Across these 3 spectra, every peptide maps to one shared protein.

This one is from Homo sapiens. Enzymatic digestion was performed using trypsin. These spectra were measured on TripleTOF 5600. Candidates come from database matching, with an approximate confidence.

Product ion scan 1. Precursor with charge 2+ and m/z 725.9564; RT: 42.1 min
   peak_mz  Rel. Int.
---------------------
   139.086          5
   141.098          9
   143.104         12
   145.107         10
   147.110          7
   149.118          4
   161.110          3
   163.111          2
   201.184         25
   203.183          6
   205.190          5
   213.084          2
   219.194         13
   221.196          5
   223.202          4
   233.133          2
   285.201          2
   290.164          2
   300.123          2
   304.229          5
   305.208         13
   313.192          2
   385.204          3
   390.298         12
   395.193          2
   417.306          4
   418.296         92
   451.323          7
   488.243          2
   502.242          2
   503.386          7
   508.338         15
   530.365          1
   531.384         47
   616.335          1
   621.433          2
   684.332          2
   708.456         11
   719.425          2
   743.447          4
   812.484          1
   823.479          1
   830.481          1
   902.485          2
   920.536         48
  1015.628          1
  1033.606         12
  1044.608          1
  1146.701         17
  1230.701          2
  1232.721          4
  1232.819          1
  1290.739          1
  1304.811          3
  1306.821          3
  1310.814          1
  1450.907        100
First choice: (+304.21)-LIPDSIGK(+304.21), probability 99%
Explained peaks: 451.32 -> y1, 508.34 -> y2, 621.43 -> y3, 708.46 -> y4, 823.48 -> y5, 920.54 -> y6, 1033.61 -> y7, 418.30 -> b1, 531.38 -> b2, 743.45 -> b4, 830.48 -> b5, 1015.63 -> y7-H2O, 812.48 -> b5-H2O, 390.30 -> a1, 503.39 -> a2, 1450.91 -> prec, 213.08 -> int PD

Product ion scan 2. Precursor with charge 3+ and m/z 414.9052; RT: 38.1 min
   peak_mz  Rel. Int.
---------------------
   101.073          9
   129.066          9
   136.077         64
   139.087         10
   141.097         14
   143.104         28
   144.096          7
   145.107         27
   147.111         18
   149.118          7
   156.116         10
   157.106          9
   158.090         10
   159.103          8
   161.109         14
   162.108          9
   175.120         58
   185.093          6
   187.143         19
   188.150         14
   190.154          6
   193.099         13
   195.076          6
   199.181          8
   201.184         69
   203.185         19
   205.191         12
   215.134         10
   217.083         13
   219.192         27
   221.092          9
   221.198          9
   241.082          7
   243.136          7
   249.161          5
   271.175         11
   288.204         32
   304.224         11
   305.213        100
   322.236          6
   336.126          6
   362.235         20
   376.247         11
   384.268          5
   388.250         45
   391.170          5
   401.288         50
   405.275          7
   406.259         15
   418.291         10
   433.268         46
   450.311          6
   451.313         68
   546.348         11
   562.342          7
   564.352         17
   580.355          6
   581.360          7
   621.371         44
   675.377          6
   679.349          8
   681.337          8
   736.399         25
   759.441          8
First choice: (+304.21)-TTDGYLLR, probability 99%
Explained peaks: 175.12 -> y1, 288.20 -> y2, 401.29 -> y3, 564.35 -> y4, 621.37 -> y5, 736.40 -> y6, 406.26 -> b1, 679.35 -> b4, 158.09 -> y1-NH3, 271.18 -> y2-NH3, 384.27 -> y3-NH3, 136.08 -> immonium Y, 305.21 -> tag ion

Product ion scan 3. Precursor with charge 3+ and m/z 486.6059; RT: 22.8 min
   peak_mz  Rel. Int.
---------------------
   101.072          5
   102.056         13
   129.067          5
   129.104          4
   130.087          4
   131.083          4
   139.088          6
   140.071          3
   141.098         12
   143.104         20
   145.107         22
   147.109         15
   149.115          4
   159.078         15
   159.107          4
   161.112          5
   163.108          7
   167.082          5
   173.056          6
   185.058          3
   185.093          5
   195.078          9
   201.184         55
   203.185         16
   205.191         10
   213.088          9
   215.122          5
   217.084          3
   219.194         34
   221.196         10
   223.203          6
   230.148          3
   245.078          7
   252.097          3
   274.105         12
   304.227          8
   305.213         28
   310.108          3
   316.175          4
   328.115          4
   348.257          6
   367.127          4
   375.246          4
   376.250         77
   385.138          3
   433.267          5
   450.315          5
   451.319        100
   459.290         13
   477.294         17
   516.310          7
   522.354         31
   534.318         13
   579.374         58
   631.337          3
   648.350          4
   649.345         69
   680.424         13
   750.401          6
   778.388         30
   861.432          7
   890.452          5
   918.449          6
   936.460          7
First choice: (+304.21)-ATGDETGAK(+304.21), probability 99%
Explained peaks: 451.32 -> y1, 522.35 -> y2, 579.37 -> y3, 680.42 -> y4, 376.25 -> b1, 477.29 -> b2, 534.32 -> b3, 649.35 -> b4, 778.39 -> b5, 936.46 -> b7, 459.29 -> b2-H2O, 516.31 -> b3-H2O, 631.34 -> b4-H2O, 861.43 -> b6-H2O, 918.45 -> b7-H2O, 348.26 -> a1, 101.07 -> int GA-CO, 129.07 -> int GA, 159.08 -> int TG, 173.06 -> int GD, 217.08 -> int DE-CO, 245.08 -> int DE, 274.11 -> int TGD, 102.06 -> immonium E, 305.21 -> tag ion

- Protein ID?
  Small ribosomal subunit protein eS1 (RPS3A, P61247).

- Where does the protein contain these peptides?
  TTDGYLLR (129-136), LIPDSIGK (188-195), ATGDETGAK (241-249).

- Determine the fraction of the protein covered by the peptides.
  That is 25 of 264 residues, so 9%.